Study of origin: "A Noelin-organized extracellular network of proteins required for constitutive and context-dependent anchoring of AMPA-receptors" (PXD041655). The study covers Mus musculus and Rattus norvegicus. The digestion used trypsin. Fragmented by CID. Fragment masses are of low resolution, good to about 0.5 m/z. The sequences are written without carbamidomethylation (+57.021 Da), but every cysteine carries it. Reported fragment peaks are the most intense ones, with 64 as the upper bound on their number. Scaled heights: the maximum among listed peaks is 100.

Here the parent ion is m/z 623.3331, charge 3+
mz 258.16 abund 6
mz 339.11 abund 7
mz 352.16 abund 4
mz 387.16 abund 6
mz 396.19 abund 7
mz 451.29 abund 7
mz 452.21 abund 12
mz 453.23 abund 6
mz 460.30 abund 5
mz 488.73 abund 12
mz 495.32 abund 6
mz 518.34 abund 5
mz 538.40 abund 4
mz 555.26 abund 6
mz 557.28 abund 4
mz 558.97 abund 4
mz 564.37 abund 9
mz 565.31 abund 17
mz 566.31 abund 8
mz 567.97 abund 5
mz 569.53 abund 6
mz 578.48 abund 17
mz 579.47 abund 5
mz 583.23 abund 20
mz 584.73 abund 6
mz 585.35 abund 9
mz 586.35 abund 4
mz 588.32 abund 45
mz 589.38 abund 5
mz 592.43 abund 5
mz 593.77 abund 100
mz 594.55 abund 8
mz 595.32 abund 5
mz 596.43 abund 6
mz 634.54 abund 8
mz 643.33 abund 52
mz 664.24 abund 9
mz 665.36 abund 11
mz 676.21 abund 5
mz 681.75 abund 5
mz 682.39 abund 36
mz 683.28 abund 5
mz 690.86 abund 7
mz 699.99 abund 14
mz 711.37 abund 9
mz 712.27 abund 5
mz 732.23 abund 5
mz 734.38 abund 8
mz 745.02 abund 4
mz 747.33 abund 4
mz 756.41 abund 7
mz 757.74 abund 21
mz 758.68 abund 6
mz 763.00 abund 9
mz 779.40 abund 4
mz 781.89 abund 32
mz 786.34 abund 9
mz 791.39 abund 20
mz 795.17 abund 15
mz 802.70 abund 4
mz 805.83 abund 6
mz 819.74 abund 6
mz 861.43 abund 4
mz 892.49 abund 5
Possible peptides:
* EQVLLVPLGQGLGCQEK (0.99)
Modified residues: only the fixed ones
Bond coverage: 10 of 16
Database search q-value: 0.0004
Protein: MKIAA4127 protein (Bltp3a, Q570Z6)
Precursor neutral mass: 1866.977 Da
Stretches of unproven order: E1-V3, L12-G13, C14-K17
Peaks accounted for: y_8^2 = 460.30, y_9^2 = 488.73, y_4 = 564.37, b_5-18 = 565.31, b_5 = 583.23, y_11^2 = 593.77, y_12^2 = 643.33, b_6-17 = 665.36, b_6 = 682.39, b_6 isotope = 683.28, y_13^2 = 699.99, y_6 = 734.38, y_14^2 = 756.41, b_7 = 779.40, y_7 = 791.39, b_8 = 892.49